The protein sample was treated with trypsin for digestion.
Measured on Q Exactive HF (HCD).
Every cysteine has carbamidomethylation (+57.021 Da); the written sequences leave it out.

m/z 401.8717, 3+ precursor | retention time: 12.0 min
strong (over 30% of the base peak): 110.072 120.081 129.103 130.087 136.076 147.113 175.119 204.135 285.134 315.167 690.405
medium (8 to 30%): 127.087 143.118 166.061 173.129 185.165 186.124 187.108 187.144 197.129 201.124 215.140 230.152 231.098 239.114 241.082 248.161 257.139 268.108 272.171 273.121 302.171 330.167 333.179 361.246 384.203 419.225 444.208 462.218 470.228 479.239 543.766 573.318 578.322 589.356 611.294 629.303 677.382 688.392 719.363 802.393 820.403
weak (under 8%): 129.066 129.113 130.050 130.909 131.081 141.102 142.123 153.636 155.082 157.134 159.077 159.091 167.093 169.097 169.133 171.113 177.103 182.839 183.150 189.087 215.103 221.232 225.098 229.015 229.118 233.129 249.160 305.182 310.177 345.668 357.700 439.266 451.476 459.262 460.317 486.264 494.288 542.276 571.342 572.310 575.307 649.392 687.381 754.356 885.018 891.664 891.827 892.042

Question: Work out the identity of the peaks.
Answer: 147.113 -> y1 +K | 204.135 -> y2 +G | 333.179 -> y3 +E | 167.093 -> y3^2+ | 462.218 -> y4 +E | 575.307 -> y5 +L | 719.363 -> y7 +GS | 820.403 -> y8 +T | 479.239 -> y9^2+ +H | 384.203 -> b3 +VFH | 542.276 -> b5 +TG | 629.303 -> b6 +S | 129.103 -> y1-H2O | 130.087 -> y1-NH3 | 186.124 -> y2-H2O | 187.108 -> y2-NH3 | 315.167 -> y3-H2O | 444.208 -> y4-H2O | 802.393 -> y8-H2O | 470.228 -> y9-H2O^2+ | 543.766 -> y10-H2O^2+ | 611.294 -> b6-H2O | 330.167 -> int(SLE) | 110.072 -> imm H | 120.081 -> imm F

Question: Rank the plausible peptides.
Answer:
#1 VFHTGSLEEGK (prob. 99%)

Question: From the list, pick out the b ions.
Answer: b3, b5 and b6.

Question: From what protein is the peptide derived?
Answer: Alanine--tRNA ligase, mitochondrial (ALA1, P40825), residues 592 to 602.

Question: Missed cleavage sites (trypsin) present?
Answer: Count: 0.